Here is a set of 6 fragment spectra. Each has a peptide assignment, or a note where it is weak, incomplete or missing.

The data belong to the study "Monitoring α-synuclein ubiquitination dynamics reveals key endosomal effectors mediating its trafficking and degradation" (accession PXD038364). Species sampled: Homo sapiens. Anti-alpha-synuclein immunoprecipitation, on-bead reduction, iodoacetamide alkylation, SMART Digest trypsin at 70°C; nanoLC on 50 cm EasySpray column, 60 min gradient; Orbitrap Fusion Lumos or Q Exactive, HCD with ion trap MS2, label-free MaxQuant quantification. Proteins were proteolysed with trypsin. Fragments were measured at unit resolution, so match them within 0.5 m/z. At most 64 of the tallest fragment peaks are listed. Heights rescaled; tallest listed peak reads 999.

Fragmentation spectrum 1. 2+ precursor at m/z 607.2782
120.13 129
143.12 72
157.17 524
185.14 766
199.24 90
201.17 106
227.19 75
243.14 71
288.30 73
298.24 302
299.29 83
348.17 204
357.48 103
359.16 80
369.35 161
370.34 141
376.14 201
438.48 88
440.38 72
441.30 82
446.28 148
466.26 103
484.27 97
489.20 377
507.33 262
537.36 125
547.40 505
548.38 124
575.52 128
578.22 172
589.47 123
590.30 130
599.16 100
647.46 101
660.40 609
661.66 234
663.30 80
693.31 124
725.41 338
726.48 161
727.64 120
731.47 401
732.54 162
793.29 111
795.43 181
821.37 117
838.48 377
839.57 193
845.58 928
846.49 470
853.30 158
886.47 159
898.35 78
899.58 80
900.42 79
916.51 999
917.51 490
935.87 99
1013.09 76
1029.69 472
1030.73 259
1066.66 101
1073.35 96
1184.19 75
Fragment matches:
507.33,y4
578.22,y5
725.41,y6
838.48,y7
1066.66,y8
376.14,b2
489.20,b3
157.17,y1-H2O
348.17,a2
120.13,imm. F
726.48,y6 13C
839.57,y7 13C
Proposed peptides:
* M[+15.9949]C[+125.0477]LFAGFQR [90%]
Species: Homo sapiens; Precursor neutral mass: 1212.542 Da

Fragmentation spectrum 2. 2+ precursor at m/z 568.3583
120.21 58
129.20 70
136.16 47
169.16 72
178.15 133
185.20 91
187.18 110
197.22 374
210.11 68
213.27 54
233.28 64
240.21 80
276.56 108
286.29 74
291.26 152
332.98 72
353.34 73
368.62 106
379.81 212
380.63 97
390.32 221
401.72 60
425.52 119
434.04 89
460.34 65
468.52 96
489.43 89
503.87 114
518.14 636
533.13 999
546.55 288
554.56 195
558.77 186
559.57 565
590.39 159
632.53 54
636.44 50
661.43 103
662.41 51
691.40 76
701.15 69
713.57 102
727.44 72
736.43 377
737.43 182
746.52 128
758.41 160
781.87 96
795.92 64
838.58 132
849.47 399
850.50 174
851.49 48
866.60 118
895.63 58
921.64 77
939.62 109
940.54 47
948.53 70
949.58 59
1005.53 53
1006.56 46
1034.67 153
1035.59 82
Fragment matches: no assignments
Proposed peptides: no reliable match
Precursor neutral mass: 1134.702 Da

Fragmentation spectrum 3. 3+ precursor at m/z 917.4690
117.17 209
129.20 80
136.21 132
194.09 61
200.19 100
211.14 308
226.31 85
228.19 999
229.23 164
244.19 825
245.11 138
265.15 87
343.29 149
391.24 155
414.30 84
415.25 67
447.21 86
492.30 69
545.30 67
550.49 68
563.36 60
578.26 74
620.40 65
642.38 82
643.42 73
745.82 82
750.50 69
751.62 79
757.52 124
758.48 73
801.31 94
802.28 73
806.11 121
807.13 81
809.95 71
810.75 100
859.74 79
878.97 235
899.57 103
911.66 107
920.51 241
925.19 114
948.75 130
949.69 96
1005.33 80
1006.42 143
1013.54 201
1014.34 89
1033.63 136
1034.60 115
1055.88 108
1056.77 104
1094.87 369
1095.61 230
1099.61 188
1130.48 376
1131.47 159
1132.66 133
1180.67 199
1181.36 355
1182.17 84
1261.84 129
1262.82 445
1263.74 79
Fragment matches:
244.19,y2
343.29,y3
414.30,y4
642.38,y6
757.52,y7
920.51,y8
1033.63,y9
1132.66,y10
1261.84,y11
806.11,y14 2+
948.75,y17 2+
1094.87,y19 2+
1130.48,y20 2+
1180.67,y21 2+
228.19,b2
391.24,b3
492.30,b4
563.36,b5
745.82,b13 2+
809.95,b14 2+
859.74,b15 2+
129.20,y1-H2O
211.14,b2-NH3
545.30,b5-H2O
200.19,a2
911.66,p-H2O 3+
136.21,imm. Y
758.48,y7 13C
Proposed peptides:
* VQYTAYEEGVHLVEVLYDEVAVPK [99%]
PTMs: none; Formula: C127H192N28O40; Backbone bonds with an ion: 15 of 23; Species: Homo sapiens; Precursor neutral mass: 2749.385 Da; Order taken from the database: V1-Q2, Y6-E7, E8-V10, H11-V13, E19-V20, P23-K24

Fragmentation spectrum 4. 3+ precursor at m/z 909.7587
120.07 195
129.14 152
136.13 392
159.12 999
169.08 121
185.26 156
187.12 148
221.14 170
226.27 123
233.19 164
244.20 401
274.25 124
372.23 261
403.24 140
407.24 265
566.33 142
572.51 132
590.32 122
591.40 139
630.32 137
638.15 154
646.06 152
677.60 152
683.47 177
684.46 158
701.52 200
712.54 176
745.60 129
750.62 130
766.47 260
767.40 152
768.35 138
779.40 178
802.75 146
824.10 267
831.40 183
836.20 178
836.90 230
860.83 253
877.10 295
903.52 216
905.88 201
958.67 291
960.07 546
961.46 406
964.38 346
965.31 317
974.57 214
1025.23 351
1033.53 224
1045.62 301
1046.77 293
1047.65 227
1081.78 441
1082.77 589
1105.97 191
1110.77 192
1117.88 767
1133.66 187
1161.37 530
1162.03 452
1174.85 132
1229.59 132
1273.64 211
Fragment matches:
244.20,y2
372.23,y3
572.51,y5
701.52,y6
958.67,y8
1045.62,y9
1273.64,y10
824.10,y13 2+
960.07,y16 2+
1117.88,y19 2+
745.60,y19 3+
1161.37,y20 2+
221.14,b2
407.24,b3
129.14,y1-H2O
226.27,y2-H2O
683.47,y6-H2O or y17 3+
1081.78,y18 2+ or b10
120.07,imm. F
136.13,imm. Y
159.12,imm. W
Proposed peptides:
* YGWSADESGQIFIC[+125.0477]SQEESIKPK [90%]
Species: Homo sapiens; Precursor neutral mass: 2726.254 Da

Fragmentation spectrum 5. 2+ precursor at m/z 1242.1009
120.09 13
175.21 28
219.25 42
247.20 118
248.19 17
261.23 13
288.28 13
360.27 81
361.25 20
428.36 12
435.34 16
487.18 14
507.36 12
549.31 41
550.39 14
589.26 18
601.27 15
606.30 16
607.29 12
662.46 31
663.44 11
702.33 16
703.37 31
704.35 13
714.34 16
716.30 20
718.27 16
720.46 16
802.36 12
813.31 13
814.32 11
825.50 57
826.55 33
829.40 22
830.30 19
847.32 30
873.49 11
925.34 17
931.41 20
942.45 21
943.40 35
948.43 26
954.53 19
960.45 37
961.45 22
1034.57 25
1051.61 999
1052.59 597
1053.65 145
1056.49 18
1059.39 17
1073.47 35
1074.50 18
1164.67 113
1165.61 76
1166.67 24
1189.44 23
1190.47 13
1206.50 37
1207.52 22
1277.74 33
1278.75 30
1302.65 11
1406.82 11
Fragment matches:
175.21,y1
288.28,y2
435.34,y3
549.31,y4
662.46,y5
825.50,y6
954.53,y7
1051.61,y8
1164.67,y9
1277.74,y10
247.20,b2
360.27,b3
948.43,b7
1206.50,b9
1034.57,y8-NH3
703.37,b6-NH3
1189.44,b9-NH3
219.25,a2
361.25,b3 13C
550.39,y4 13C
663.44,y5 13C
704.35,b6-NH3 13C
826.55,y6 13C
1052.59,y8 13C
1165.61,y9 13C
1190.47,b9-NH3 13C
1207.52,b9 13C
1278.75,y10 13C
Proposed peptides:
* VFIMDNC[+125.0477]EELIPEYLNFIR [90%]
Species: Homo sapiens; Precursor neutral mass: 2482.187 Da

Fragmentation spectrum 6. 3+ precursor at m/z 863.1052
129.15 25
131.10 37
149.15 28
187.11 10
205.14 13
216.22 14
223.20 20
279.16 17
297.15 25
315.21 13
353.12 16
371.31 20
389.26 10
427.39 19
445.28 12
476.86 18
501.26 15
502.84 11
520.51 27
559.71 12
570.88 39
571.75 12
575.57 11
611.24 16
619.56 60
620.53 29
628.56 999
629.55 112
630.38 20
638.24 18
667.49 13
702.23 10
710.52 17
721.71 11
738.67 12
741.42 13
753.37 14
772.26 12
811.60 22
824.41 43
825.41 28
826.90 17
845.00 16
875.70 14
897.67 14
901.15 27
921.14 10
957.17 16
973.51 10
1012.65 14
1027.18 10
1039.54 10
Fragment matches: no assignments
Proposed peptides: unknown
Precursor neutral mass: 2586.294 Da